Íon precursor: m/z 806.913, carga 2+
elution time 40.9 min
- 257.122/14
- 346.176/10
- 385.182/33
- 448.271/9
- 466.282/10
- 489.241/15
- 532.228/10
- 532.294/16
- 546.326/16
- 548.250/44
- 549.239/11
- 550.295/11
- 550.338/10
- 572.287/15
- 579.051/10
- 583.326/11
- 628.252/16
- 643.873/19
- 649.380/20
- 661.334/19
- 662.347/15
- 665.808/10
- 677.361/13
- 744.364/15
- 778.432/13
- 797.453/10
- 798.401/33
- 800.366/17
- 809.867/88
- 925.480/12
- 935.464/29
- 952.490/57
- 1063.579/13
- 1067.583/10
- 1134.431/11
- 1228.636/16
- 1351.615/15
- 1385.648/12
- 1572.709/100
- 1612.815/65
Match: (+57.02)-AQQYIFQMQGLTK [75%]; alternatively another sequence or form [25%]
Peak annotations: y5+ at 546.33 | y6+ at 677.36 | y8+ at 952.49 | y10+ at 1228.64 | b2+ at 257.12 | b3+ at 385.18 | b4+ at 548.25 | b5+ at 661.33 | y8-NH3+ at 935.46 | precursor-NH3++ at 798.40 | precursor+ at 1612.82

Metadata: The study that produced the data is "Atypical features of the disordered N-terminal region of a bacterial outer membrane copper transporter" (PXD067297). Sampled organism(s): Caulobacter vibrioides NA1000. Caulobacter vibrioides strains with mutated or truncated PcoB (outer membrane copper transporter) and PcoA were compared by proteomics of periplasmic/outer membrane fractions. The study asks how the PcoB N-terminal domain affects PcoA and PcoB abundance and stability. The sample: strain: NA1000; medium: PYE. Protein cleavage by trypsin. The data come from timsTOF Pro.